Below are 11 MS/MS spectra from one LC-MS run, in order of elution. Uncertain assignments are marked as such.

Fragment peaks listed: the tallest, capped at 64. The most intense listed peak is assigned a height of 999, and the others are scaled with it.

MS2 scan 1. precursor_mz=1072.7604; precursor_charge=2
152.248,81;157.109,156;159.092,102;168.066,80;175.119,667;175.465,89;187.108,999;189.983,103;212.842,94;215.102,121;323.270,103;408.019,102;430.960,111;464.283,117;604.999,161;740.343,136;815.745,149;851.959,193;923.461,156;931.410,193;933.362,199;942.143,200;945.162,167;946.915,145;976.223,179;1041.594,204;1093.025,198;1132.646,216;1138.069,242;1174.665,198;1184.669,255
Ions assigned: -
Hits: unknown

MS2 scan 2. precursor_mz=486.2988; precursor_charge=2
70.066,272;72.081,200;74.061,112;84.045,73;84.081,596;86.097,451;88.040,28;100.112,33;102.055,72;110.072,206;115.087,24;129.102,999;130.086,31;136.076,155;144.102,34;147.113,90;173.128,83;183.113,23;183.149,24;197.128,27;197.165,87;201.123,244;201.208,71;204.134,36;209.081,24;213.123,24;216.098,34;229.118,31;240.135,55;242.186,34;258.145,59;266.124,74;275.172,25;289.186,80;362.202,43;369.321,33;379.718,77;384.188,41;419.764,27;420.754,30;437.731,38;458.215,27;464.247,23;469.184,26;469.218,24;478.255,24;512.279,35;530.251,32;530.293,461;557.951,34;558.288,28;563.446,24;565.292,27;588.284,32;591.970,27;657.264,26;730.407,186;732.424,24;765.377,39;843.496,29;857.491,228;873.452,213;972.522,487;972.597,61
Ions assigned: 147.113 y1 | 275.172 y2 | 362.202 y3 | 530.293 y5 | 730.407 y7 | 843.496 y8 | 242.186 b2 | 129.102 y1-H2O | 130.086 y1-NH3 | 258.145 y2-NH3 | 512.279 y5-H2O | 384.188 int PASQ | 70.066 immonium P | 72.081 immonium V | 74.061 immonium T | 84.045 immonium Q-NH3 | 84.081 immonium K-NH3 | 86.097 immonium L/I
Hits:
* KITVPASQK	95%
Mods: none | Chemical formula: C43H78N12O13

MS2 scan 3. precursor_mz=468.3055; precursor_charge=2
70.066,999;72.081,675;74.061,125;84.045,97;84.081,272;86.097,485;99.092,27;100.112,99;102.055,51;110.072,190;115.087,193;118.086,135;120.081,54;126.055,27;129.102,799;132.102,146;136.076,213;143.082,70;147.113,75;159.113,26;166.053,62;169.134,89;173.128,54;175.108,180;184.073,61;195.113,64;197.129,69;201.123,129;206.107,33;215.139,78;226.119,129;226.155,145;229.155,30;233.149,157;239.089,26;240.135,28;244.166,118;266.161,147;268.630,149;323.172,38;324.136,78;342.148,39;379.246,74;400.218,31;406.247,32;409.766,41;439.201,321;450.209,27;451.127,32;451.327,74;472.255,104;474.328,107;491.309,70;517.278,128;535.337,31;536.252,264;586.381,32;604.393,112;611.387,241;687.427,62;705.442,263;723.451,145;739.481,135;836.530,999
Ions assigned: 132.102 y1 | 233.149 y2 | 474.328 y4 | 611.387 y5 | 739.481 y6 | 836.530 y7 | 197.129 b2 | 215.139 y2-H2O | 229.155 y4-NH3++ | 409.766 y7-H2O++ | 169.134 a2 | 226.155 int PK | 266.161 int KH | 379.246 int HKL | 491.309 int PKHK | 604.393 int PKHKL | 705.442 int PKHKLT | 70.066 immonium P | 72.081 immonium V | 74.061 immonium T | 84.081 immonium K-NH3 | 86.097 immonium L/I | 110.072 immonium H
Hits:
* VPKHKLTL	95%
Mods: none | Chemical formula: C44H78N12O10
Likely also present: M[Oxidation]PPPPPQGV (2+, m/z 468.24): 118.086 y1 | 175.108 y2 | 342.148 b3 | 400.218 y4 | 439.201 b4 | 536.252 b5

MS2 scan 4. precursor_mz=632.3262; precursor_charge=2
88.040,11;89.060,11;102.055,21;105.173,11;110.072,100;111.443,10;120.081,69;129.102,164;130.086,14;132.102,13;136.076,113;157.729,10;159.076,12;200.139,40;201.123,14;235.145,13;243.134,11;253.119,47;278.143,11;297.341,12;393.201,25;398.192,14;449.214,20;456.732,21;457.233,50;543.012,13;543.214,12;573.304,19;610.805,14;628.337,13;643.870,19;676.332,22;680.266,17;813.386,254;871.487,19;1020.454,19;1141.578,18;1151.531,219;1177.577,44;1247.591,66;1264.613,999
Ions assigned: -
Hits: not identified

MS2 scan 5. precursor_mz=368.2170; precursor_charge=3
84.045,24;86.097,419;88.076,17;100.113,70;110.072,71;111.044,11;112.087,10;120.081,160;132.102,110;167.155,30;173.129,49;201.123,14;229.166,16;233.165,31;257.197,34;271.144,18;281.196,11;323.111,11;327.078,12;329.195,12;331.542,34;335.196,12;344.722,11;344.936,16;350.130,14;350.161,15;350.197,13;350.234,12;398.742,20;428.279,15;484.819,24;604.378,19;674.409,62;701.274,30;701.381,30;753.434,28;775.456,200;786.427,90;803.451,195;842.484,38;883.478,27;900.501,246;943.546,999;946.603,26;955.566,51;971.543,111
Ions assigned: 132.102 y1 | 842.484 y7 | 955.566 y8 | 674.409 b5 | 803.451 b6 | 900.501 b7 | 971.543 b8 | 329.195 b5-NH3++ | 786.427 b6-NH3 | 883.478 b7-NH3 | 233.165 a2 | 775.456 a6 | 943.546 a8 | 84.045 immonium E-H2O | 86.097 immonium L/I | 112.087 immonium R-NH3 | 120.081 immonium F
Hits:
* FLRTREPAL	95%
Mods: none | Chemical formula: C50H83N15O13

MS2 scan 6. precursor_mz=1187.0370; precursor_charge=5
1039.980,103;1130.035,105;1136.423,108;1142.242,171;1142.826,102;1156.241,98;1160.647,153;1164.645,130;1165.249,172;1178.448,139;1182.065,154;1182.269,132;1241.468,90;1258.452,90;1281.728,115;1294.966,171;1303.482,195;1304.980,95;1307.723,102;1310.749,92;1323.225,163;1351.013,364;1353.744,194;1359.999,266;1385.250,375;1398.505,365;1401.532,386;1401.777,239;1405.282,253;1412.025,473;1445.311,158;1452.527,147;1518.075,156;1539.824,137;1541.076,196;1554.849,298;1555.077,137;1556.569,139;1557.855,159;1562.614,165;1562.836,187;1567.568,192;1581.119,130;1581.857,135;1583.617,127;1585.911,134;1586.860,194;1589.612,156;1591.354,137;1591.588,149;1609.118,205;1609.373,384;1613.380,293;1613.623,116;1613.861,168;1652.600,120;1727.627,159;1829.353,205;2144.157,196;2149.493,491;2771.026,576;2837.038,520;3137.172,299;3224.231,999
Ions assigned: -
Hits: not identified

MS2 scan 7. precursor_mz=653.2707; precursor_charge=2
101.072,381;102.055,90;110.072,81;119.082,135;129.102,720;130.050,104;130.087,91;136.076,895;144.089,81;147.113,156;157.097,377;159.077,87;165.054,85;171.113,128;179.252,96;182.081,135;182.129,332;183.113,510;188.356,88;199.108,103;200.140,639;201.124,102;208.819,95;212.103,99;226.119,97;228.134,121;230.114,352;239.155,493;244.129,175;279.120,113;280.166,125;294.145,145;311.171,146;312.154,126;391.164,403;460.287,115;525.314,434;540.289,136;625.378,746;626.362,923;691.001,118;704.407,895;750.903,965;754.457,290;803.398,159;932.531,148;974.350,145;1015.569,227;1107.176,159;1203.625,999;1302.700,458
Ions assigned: -
Hits: unidentified

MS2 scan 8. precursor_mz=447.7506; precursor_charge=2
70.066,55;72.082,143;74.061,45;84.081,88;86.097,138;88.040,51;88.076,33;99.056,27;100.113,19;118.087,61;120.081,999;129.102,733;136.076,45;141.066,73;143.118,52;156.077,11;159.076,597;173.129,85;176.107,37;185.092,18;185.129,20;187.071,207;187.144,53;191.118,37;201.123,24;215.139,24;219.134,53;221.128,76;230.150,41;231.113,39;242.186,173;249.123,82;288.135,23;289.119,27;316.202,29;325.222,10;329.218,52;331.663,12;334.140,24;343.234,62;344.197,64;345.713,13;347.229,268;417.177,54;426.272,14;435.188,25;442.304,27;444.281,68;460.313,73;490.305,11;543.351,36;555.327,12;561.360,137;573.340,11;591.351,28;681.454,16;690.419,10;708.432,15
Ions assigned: 118.087 y1 | 219.134 y2 | 347.229 y3 | 460.313 y4 | 561.360 y5 | 708.432 y6 | 187.071 b2 | 334.140 b3 | 435.188 b4 | 201.123 y2-H2O | 329.218 y3-H2O | 442.304 y4-H2O | 543.351 y5-H2O | 690.419 y6-H2O | 345.713 y6-H2O++ | 417.177 b4-H2O | 88.040 a1 | 159.076 a2 | 187.144 int TI-CO | 215.139 int TI | 221.128 int FT-CO | 230.150 int KT | 231.113 int FT-H2O | 242.186 int IK | 249.123 int FT | 325.222 int TIK-H2O | 343.234 int TIK | 444.281 int TIKT | 490.305 int FTIK | 72.082 immonium V | 74.061 immonium T | 84.081 immonium K-NH3 | 86.097 immonium L/I | 120.081 immonium F
Hits:
* DAFTIKTV	95%
Mods: none | Chemical formula: C41H67N9O13

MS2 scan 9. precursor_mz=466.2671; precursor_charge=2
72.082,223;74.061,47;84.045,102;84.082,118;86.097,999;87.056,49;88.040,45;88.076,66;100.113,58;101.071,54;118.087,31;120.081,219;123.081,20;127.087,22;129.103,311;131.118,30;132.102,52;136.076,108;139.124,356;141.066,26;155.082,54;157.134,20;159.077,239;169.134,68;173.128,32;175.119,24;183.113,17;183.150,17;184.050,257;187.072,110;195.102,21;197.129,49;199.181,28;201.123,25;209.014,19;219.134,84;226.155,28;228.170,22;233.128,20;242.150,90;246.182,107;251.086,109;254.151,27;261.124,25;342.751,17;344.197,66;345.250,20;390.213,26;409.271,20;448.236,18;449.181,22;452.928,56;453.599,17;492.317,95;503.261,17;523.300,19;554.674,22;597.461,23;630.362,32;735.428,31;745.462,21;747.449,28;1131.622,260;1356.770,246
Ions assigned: 118.087 y1 | 246.182 y2 | 345.250 y3 | 492.317 y4 | 745.462 y7 | 187.072 b2 | 228.170 y2-H2O | 88.040 a1 | 159.077 a2 | 254.151 int GPV | 344.197 int PVF | 72.082 immonium V | 84.082 immonium K-NH3 | 120.081 immonium F
Hits:
* DAGPVFVKV	90%
Mods: none | Chemical formula: C44H70N10O12

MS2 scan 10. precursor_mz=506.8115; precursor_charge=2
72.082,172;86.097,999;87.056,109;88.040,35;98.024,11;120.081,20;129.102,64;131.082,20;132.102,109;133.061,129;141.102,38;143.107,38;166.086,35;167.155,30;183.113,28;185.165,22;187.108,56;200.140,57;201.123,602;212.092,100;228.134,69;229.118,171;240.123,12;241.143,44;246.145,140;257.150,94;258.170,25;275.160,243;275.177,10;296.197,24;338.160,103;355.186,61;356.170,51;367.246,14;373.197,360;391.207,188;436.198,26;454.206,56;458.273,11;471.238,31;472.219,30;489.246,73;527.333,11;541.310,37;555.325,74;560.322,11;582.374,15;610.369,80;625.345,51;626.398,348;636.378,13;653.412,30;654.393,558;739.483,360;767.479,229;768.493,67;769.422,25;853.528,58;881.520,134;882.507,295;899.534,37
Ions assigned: 132.102 y1 | 246.145 y2 | 899.534 y8 | 367.246 b3 | 555.325 b5 | 654.393 b6 | 767.479 b7 | 881.520 b8 | 228.134 y2-H2O | 229.118 y2-NH3 | 882.507 y8-NH3 | 636.378 b6-H2O | 527.333 a5 | 626.398 a6 | 739.483 a7 | 853.528 a8 | 183.113 int TV-H2O | 201.123 int TV | 541.310 int PRSTV | 72.082 immonium V | 86.097 immonium L/I | 87.056 immonium N
Hits:
* LPRSTVINI	95%
Mods: none | Chemical formula: C45H81N13O13

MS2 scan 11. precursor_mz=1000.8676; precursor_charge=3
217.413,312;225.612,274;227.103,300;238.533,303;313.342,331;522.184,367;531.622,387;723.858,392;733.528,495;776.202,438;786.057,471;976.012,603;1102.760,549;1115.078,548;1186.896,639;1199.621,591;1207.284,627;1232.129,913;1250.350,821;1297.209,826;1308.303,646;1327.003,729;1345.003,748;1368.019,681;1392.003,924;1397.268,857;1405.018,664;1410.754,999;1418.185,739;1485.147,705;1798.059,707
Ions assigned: -
Hits: unidentified

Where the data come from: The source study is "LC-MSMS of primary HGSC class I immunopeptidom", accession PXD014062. Sample origin: Homo sapiens. Conditions of this sample: material: ovarian tumor tissue; clinical group: high-grade serous ovarian carcinoma; extract: MHC class I immunoprecipitated peptides (W6/32). These are peptides measured without any protease digest. Instrument of acquisition: Q Exactive HF.